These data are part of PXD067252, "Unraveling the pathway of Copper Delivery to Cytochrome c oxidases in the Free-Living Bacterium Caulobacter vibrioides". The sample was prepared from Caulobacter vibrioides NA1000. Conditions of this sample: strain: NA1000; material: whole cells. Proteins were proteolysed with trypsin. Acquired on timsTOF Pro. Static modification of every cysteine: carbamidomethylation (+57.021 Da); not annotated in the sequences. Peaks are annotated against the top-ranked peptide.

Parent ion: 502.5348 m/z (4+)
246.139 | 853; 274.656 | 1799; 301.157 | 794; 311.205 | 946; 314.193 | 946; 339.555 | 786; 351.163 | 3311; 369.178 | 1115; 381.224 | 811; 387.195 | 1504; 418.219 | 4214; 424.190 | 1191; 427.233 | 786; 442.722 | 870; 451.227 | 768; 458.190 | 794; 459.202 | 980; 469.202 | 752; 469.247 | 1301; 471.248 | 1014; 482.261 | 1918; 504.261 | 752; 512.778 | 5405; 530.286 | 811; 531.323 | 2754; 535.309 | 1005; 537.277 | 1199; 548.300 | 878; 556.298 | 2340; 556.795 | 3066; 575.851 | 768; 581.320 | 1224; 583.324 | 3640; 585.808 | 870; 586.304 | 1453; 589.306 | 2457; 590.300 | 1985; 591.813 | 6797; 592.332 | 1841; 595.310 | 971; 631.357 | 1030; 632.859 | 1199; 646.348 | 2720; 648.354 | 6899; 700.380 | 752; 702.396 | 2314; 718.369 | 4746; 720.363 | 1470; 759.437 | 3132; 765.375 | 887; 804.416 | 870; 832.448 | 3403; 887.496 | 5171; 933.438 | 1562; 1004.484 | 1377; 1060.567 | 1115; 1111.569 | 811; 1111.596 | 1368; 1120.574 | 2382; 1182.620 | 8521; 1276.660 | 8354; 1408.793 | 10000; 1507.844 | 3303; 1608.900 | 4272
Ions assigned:
y4+	531.323
y5+	646.348
y6+	759.437
y7+	887.496
y8++	512.778
y9+	1111.596
y9++	556.298
y10+	1182.620
y10++	591.813
y11++	648.354
y12+	1408.793
y13+	1507.844
y14+	1608.900
y8-NH3++	504.261
b5-H2O+	482.261
b6-H2O+	581.320
int(ASHQ)	424.190
y9++ isotope	556.795
Proposed peptides:
* IEGVTVILASHQLDEVKR 99%
Mods: none
Chemical formula: C88H151N25O28
Calculated mass: 2006.1160 Da
Explained intensity: 49%
Backbone bonds with an ion: 11 of 17
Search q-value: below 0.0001
From protein: ABC-type multidrug transport system, ATPase component (CCNA_01335, A0A0H3C936)
Species: Caulobacter vibrioides
Precursor neutral mass: 2006.110 Da
Order taken from the database: I1-V4, E15-R18